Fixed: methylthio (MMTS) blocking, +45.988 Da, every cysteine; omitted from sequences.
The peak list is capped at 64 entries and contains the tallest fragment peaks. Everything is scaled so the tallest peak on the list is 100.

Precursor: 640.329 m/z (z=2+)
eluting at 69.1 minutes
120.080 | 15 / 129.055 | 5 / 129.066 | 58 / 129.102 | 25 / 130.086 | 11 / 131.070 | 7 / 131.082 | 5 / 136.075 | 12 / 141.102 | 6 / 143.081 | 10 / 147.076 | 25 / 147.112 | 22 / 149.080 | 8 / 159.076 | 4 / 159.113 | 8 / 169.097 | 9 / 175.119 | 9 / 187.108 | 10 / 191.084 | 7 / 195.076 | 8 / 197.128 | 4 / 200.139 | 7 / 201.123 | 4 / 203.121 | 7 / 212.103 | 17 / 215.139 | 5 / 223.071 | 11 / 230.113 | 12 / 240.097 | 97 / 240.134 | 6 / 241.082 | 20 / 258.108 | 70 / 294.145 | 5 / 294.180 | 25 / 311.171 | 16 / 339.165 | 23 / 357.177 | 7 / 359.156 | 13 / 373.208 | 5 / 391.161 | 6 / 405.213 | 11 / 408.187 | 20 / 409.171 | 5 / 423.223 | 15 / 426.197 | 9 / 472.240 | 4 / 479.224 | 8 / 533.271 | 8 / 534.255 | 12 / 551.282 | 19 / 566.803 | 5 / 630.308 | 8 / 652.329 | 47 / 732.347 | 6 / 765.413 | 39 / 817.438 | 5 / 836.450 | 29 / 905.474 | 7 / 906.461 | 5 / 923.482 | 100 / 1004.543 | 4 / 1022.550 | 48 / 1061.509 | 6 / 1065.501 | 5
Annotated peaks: {"y1": 147.11, "y2": 294.18, "y3": 423.22, "y4": 551.28, "y5": 652.33, "y6": 765.41, "y7": 836.45, "y8": 923.48, "y9": 1022.55, "b2": 258.11, "b3": 357.18, "y1-H2O": 129.10, "y1-NH3": 130.09, "y3-H2O": 405.21, "y4-H2O": 533.27, "y4-NH3": 534.26, "y8-H2O": 905.47, "y8-NH3": 906.46, "y9-H2O": 1004.54, "y10-H2O++": 566.80, "b2-H2O": 240.10, "b2-NH3": 241.08, "b3-H2O": 339.17, "b4-H2O": 426.20, "a2": 230.11, "internal SA-CO": 131.08, "internal SA": 159.08, "internal VS-CO": 159.11, "internal VS-H2O": 169.10, "internal VS": 187.11, "internal LT-H2O": 197.13, "internal LT": 215.14, "internal TQE": 359.16, "internal SALT": 373.21, "internal LTQE": 472.24, "Imm-F": 120.08}
Likeliest peptide: EQVSALTQEFK, probability 99%
Mods: none
Bond coverage: 9 of 10
Protein: Citrate synthase (AXG93_4776s1100, A0A176VS79)
Protein positions: 130-140
Stretches of unproven order: E1-Q2

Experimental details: Source species: Marchantia polymorpha. Digestion enzyme: trypsin. Measured on Orbitrap Exploris 480 (HCD).